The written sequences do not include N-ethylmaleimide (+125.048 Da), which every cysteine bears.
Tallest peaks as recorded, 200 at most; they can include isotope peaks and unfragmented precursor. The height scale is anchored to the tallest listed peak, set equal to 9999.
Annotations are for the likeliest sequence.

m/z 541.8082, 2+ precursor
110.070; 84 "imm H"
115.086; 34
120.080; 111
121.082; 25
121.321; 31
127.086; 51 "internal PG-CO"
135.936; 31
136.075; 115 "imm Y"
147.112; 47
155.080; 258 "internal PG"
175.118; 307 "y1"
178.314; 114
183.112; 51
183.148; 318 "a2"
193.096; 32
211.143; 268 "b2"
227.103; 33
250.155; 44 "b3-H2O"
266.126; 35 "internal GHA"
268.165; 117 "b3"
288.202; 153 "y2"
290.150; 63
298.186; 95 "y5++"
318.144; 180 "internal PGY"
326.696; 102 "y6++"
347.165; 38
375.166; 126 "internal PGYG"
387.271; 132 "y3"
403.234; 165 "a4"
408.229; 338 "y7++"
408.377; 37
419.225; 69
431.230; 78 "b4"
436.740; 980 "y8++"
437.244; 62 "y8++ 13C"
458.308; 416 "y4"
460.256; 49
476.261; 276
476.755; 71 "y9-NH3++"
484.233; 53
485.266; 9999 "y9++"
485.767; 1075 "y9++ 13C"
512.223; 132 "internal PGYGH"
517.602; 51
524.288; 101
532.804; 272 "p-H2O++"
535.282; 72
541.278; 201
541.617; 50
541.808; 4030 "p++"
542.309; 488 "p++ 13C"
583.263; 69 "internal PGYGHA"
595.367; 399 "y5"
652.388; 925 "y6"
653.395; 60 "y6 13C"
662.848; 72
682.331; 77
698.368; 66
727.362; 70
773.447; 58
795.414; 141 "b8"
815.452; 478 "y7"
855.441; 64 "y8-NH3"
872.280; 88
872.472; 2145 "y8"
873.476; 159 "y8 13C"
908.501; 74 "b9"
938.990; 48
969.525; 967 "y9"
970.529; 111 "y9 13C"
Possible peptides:
- IPGYGHAVLR (confidence 0.99)
Mods: none | Chemical formula: C50H79N15O12 | Calculated monoisotopic mass: 1081.6033 Da | Matched intensity: 93% | Bonds covered: 9 of 9 | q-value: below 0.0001 | Stretches of unproven order: none

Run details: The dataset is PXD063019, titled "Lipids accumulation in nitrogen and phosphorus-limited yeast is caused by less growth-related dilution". Organisms in this study: Yarrowia lipolytica and Rhodotorula toruloides. Recorded for this sample: strain: IFO0880; material: cells; method: label-free data-dependent acquisition, Orbitrap Fusion Lumos. The peptides result from digestion with trypsin. Fragmented by HCD.